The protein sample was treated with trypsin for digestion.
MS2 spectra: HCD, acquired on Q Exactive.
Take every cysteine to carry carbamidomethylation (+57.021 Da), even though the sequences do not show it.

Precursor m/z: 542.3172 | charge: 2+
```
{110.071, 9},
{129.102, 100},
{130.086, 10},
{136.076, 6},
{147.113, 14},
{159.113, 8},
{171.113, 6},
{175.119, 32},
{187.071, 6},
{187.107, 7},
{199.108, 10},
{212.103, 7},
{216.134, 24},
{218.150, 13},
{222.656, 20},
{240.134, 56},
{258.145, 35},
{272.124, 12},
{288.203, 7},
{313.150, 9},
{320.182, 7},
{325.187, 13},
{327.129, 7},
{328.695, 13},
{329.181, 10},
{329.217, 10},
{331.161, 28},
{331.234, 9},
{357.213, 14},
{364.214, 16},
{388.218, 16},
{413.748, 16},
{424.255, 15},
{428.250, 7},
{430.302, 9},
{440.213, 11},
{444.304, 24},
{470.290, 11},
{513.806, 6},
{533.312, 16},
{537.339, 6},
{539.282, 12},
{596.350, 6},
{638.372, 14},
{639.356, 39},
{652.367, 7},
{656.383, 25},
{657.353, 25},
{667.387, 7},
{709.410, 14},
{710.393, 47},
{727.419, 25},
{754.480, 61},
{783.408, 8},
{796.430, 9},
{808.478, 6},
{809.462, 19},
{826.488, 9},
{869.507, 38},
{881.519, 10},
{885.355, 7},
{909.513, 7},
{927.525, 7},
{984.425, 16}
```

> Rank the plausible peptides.
#1 GSLVAPDRLR (very strong, 99%)

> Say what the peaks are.
- 175.119: y1
- 288.203: y2
- 444.304: y3
- 656.383: y5
- 328.695: y5(2+)
- 727.419: y6
- 364.214: y6(2+)
- 826.488: y7
- 413.748: y7(2+)
- 470.290: y8(2+)
- 513.806: y9(2+)
- 258.145: b3
- 357.213: b4
- 428.250: b5
- 796.430: b8
- 909.513: b9
- 638.372: y5-18
- 639.356: y5-17
- 320.182: y5-17(2+)
- 709.410: y6-18
- 710.393: y6-17
- 808.478: y7-18
- 809.462: y7-17
- 240.134: b3-18
- 329.217: a4
- 881.519: a9
- 533.312: p-18(2+)
- 171.113: internal VA